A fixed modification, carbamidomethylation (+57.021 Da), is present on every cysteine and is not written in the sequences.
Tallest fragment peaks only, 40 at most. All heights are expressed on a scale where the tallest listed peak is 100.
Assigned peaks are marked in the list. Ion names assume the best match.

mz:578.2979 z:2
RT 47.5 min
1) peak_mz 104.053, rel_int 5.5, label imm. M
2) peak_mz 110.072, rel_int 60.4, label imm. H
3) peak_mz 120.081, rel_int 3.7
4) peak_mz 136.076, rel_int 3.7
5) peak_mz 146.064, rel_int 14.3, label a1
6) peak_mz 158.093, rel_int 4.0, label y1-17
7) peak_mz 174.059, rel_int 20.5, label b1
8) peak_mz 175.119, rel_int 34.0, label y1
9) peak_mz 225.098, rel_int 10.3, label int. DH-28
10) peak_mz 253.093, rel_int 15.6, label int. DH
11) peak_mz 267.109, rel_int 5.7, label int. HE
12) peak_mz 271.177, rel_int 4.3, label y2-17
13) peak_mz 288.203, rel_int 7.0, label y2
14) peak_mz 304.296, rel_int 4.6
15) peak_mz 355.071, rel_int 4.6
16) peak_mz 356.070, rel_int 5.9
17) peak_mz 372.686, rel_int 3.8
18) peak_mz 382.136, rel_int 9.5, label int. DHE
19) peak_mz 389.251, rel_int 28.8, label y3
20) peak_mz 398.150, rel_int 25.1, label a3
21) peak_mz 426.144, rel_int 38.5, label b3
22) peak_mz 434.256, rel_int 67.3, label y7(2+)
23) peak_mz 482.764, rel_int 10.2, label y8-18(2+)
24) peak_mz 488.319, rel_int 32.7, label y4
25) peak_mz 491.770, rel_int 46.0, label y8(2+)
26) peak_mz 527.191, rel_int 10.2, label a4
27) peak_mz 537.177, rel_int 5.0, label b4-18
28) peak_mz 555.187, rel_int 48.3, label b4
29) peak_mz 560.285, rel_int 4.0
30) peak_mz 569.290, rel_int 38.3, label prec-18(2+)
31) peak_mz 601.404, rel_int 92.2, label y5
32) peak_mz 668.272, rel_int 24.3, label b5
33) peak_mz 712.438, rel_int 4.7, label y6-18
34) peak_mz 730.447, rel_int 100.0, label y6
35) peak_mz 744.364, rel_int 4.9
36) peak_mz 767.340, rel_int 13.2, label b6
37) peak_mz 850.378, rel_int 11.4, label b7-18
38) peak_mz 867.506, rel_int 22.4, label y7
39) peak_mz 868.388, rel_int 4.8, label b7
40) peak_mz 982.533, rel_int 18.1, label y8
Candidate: (+42.01)-MDHELVTLR
Chance of being right: 99%
Modifications: acetylation on the N-terminus | Chemical formula: C49H82N14O16S | Calculated mass: 1154.5754 Da | Backbone bonds with an ion: 8 of 8 | Protein match: Zinc finger protein 529 (ZNF529, Q6P280) | Residues: 34-42

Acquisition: Sampled organism(s): Homo sapiens. The sample: strain: U2OS; material: cells; method: Q Exactive HF; fraction: F2. Fragmentation = HCD.